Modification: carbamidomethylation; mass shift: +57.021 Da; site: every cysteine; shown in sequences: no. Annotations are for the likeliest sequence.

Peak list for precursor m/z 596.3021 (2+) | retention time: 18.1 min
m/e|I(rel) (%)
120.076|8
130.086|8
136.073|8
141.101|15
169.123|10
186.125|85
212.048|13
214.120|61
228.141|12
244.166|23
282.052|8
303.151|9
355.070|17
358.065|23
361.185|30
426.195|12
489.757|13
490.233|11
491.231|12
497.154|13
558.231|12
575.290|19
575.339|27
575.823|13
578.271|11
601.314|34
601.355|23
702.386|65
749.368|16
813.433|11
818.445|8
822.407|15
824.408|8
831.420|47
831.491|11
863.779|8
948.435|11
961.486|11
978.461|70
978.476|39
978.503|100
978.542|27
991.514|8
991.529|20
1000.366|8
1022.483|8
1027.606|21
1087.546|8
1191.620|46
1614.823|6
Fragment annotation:
244.17  y2 +PK
601.31  y6
702.39  y7 +T
831.42  y8 +E
978.48  y9 +F
489.76  y9(2+)
214.12  b2 +NV
361.19  b3 +F
490.23  b4 +E
749.37  b7 +TSA
948.44  b9 +AQ
130.09  y1-17
813.43  y8-18
961.49  y9-17
186.13  a2
Best hit: NVFETSAAQPK
Posterior probability: 0.99
Next best: none found
Modifications: none | Molecular formula: C52H82N14O18 | Calculated mass: 1190.5932 Da | Precursor error: -2.9 ppm | Matched intensity: 43% | Bond coverage: 6 of 10 | Residues whose order the peaks leave open: N1-V2, S6-A7, A8-Q9, P10-K11

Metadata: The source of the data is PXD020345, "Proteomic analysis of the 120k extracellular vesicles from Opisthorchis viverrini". Material from Opisthorchis viverrini was analysed. Sample conditions: material: 120k extracellular vesicles from adult worm excretory/secretory products; medium: RPMI 1640 with 1% glucose; extract: intravesicular cargo proteins (sonication release); fraction: gel slice 2. Proteins were proteolysed with trypsin. Acquired on TripleTOF 6600.